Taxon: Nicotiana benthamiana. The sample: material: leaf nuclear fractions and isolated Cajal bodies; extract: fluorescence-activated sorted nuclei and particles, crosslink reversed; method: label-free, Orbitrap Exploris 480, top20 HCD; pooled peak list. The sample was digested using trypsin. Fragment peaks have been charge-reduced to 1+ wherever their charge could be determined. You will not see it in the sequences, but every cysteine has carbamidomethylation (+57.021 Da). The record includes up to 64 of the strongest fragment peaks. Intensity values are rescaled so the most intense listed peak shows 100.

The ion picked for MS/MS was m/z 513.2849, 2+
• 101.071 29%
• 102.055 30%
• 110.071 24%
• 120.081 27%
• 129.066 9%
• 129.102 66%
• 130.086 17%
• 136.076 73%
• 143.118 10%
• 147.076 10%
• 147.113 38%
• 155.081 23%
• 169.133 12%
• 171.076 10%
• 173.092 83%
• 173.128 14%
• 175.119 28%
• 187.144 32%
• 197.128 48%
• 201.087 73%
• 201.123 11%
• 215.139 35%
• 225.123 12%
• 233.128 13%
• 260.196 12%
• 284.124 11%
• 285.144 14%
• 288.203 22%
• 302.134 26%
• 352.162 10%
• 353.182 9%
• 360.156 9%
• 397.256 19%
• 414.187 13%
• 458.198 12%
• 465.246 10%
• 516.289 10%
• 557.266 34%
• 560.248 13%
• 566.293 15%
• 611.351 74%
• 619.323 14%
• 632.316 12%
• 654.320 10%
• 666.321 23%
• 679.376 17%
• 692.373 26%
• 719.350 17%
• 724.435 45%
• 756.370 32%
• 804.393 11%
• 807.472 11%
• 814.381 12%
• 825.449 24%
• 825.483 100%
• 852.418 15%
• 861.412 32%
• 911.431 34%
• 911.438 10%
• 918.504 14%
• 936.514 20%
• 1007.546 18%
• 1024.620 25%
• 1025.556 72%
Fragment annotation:
147.113,y1
260.196,y2
397.256,y3
611.351,y5
724.435,y6
825.483,y7
201.087,b2
302.134,b3
129.102,y1-H2O
130.086,y1-NH3
807.472,y7-H2O
936.514,y8-H2O
284.124,b3-H2O
173.092,a2
1025.556,p
352.162,int VDH
465.246,int LVDH
102.055,imm. E
110.071,imm. H
Candidate: AETLVDHIK
Confidence in the match: very high
Mass error: -0.1 ppm | Matched intensity: 45% | Cleavages seen: 6 of 8 | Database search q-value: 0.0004 | Residues the ladder does not order: A1-E2, V5-D6